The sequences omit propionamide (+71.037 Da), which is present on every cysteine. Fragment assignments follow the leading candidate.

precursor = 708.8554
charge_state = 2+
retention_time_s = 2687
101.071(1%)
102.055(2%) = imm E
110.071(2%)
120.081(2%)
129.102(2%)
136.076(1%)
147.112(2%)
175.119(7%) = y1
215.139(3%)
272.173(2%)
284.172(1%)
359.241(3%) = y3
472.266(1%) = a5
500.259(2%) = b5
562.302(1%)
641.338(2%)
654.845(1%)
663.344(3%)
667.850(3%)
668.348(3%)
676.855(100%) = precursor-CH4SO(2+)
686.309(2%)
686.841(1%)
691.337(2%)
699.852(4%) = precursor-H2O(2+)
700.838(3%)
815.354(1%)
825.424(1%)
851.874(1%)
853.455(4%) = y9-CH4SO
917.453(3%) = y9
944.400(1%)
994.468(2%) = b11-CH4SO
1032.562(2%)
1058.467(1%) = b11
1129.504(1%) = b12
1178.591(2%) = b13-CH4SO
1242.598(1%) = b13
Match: GTANRPM(+15.99)GAGEALR (prob. 0.75)

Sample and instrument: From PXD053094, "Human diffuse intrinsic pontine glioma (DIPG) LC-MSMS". The material is from Homo sapiens. Sample conditions: material: anti-Flag immunoprecipitate from whole-cell lysate; extract: Flag affinity pull-down, SDS-PAGE gel bands. Digestion protease: trypsin. Instrument = Q Exactive HF; fragmentation = HCD.